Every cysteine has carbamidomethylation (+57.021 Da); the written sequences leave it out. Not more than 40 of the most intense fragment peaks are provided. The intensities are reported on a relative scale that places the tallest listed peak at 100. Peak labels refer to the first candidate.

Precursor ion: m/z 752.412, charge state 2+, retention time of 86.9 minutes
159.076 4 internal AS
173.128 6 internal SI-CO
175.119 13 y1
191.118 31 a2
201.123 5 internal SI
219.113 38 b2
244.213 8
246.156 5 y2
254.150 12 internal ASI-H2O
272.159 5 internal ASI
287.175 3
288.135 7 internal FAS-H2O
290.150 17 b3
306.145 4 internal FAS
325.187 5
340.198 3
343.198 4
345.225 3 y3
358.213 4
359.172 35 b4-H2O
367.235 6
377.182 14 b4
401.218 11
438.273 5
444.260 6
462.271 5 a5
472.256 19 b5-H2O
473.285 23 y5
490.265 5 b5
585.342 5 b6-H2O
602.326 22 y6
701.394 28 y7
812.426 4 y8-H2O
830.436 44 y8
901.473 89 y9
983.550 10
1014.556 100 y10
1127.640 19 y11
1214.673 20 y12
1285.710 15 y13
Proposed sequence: AFASILAEVEGAVAR
Est. probability: 99%
Mods: none
Chemical formula: C67H110N18O21
Intensity explained: 90%
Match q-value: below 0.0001

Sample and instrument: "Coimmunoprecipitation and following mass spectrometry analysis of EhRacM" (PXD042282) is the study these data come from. Source organism: Entamoeba histolytica HM-1:IMSS. Conditions of this sample: strain: HM-1:IMSS; material: trophozoites; genotype: HA-EhRacM overexpression; treatment: DSP crosslinking; medium: BIS medium; extract: anti-HA co-immunoprecipitation eluate. Proteins were proteolysed with trypsin. Source instrument: Orbitrap Fusion Lumos.